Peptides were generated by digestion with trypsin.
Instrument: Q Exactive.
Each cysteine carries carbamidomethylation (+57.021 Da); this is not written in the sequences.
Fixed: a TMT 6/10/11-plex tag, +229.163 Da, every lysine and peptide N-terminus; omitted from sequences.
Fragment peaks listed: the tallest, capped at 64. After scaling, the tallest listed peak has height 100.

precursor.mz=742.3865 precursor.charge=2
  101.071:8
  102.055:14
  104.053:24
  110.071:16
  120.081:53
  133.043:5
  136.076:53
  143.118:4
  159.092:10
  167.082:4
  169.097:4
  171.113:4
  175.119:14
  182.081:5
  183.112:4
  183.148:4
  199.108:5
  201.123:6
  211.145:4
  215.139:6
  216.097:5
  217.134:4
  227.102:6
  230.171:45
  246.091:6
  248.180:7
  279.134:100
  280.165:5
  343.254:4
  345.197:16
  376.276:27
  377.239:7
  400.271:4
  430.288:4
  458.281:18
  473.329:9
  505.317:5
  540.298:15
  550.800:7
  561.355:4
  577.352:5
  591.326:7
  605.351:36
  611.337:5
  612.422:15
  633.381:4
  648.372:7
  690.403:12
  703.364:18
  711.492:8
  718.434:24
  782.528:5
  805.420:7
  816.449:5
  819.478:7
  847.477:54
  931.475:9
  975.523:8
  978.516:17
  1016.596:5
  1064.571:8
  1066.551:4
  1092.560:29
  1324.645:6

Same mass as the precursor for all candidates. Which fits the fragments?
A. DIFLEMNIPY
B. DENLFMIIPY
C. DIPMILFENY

Answer: A (DIFLEMNIPY).

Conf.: 0.99
Ion assignments:
  102.055 immonium E
  104.053 immonium M
  120.081 immonium F
  136.076 immonium Y
  182.081 y_1
  183.148 IP-28 internal
  211.145 IP internal
  230.171 intact tag
  246.091 MN internal
  279.134 y_2
  345.197 b_1
  430.288 a_2
  458.281 b_2
  577.352 a_3
  605.351 b_3
  718.434 b_4
  819.478 a_5
  847.477 b_5
  978.516 b_6
  1064.571 a_7
  1092.560 b_7